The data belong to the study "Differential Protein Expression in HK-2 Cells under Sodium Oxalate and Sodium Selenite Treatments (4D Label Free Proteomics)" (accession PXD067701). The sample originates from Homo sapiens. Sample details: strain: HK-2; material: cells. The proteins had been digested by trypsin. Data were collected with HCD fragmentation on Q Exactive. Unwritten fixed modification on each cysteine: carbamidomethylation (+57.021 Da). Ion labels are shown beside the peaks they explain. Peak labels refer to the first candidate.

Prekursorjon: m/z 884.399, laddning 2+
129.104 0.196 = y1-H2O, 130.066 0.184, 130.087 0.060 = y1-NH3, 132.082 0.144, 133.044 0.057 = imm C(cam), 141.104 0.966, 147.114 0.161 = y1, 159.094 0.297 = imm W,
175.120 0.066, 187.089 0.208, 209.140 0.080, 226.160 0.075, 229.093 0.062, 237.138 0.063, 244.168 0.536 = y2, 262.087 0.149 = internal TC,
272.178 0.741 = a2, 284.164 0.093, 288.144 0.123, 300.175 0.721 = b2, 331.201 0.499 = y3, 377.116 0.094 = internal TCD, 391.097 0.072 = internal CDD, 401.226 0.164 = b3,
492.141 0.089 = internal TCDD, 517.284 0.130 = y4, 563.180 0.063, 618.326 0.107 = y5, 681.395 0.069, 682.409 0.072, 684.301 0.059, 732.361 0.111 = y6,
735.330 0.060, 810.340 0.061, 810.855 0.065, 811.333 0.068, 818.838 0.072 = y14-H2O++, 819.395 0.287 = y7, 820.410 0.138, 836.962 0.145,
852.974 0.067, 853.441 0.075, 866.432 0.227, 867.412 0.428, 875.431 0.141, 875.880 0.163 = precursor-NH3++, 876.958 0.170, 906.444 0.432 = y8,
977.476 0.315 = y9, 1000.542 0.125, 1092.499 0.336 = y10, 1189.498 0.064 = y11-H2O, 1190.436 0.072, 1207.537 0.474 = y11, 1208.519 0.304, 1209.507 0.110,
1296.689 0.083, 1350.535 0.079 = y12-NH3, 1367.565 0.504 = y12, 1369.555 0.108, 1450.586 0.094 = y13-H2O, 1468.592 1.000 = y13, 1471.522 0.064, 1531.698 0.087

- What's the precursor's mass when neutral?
  1766.783 Da, from (m/z − 1.00728) × 2.

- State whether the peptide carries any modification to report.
  Modifications to report: none.

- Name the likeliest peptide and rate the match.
  * IWTCDDASSNTWSPK	99%

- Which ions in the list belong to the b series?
  b2 and b3.

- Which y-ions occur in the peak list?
  y1, y2, y3, y4, y5, y6, y7, y8, y9, y10, y11, y12 and y13.